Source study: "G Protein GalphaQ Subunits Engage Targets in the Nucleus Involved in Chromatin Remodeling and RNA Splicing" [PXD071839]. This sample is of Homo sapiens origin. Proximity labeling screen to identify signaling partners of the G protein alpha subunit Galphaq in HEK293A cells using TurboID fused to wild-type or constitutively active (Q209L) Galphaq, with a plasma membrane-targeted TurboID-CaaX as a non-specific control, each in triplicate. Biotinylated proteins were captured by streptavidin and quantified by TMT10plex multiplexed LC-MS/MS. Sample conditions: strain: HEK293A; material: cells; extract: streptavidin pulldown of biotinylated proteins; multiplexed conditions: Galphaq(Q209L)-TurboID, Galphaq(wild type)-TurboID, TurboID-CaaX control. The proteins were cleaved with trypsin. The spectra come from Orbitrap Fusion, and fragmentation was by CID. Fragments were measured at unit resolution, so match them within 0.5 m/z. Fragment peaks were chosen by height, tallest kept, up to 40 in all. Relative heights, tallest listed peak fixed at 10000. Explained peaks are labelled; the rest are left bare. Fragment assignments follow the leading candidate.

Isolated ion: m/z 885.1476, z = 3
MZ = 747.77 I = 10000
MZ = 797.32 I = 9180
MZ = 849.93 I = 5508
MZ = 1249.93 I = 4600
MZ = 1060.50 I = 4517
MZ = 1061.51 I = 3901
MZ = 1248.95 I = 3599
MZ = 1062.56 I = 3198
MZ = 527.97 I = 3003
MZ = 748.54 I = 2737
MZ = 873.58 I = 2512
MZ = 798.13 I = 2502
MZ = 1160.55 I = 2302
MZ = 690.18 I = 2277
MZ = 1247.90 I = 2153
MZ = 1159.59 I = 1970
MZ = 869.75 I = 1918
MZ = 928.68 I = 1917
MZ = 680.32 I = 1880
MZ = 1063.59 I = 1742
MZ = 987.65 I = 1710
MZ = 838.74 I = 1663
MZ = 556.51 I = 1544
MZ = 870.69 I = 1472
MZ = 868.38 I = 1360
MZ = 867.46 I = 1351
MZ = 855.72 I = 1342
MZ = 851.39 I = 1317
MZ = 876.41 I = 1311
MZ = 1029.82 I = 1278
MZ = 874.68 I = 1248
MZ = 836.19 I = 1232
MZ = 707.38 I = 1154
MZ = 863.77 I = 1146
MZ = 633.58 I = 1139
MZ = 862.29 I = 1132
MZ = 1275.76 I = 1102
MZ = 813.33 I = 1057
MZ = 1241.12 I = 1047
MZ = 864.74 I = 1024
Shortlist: no peptide assigned